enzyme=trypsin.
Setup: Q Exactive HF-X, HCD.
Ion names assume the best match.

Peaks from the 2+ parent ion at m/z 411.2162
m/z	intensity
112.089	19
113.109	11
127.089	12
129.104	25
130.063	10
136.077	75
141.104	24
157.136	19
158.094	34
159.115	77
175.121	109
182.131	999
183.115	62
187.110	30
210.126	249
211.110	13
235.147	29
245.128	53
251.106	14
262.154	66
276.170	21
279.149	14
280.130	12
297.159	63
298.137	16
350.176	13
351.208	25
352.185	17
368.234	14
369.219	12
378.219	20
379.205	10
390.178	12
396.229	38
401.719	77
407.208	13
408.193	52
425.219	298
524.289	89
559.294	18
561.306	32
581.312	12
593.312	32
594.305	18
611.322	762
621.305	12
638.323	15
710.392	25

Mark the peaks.
175.121 y(1) +R; 262.154 y(2) +S; 425.219 y(3) +Y; 524.289 y(4) +V; 611.322 y(5) +S; 710.392 y(6) +V; 211.110 b(2) +[-17.0265]-QV; 158.094 y(1)-NH3; 245.128 y(2)-NH3; 407.208 y(3)-H2O; 408.193 y(3)-NH3; 593.312 y(5)-H2O; 297.159 y(5)-H2O²⁺; 280.130 b(3)-H2O; 379.205 b(4)-H2O; 183.115 a(2); 159.115 internal VS-CO; 187.110 internal VS; 251.106 internal YS; 350.176 internal SVY; 112.089 R-NH3 immonium; 136.077 Y immonium

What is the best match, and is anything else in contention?
#1 [-17.0265]-QVSVYSR (confidence 0.99)

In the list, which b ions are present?
b2.